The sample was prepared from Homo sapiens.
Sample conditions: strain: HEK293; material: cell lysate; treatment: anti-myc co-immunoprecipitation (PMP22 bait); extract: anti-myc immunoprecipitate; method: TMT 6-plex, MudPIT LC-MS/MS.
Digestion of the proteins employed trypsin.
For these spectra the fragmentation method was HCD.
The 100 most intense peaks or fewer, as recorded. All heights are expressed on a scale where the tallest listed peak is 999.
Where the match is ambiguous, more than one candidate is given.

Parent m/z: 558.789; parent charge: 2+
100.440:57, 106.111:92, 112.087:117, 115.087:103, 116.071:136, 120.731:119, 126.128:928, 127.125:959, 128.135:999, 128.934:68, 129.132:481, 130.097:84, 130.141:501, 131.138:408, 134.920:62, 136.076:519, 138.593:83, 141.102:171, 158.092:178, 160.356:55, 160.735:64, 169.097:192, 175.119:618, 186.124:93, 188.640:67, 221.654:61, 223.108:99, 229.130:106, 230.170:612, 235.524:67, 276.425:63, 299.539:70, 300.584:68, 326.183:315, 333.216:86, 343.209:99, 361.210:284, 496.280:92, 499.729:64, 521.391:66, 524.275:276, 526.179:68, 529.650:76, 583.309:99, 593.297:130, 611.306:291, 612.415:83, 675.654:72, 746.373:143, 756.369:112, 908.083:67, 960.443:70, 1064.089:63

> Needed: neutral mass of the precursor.
M = (m/z − 1.00728) × 2 = 1115.563 Da.

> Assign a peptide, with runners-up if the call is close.
[+229.1629]-MYSYPAR 98%

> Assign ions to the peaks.
reporter ion (128.135), reporter ion (127.125), reporter ion (126.128), y1 (175.119), tag ion (230.170), imm(Y) (136.076), reporter ion (130.141), reporter ion (129.132), reporter ion (131.138), y3-NH3 (326.183), b3 (611.306), b1 (361.210), b2 (524.275), int. PA (169.097), y1-NH3 (158.092), int. PA-CO (141.102), imm(R-NH3) (112.087), y6 (756.369), y2-NH3 (229.130), y3 (343.209), a3 (583.309), a2 (496.280), a1 (333.216)

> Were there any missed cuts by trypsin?
None.

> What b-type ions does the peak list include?
b1, b2 and b3.

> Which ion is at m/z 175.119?
m/z 175.119: y1, the last residue (R), charge 1+.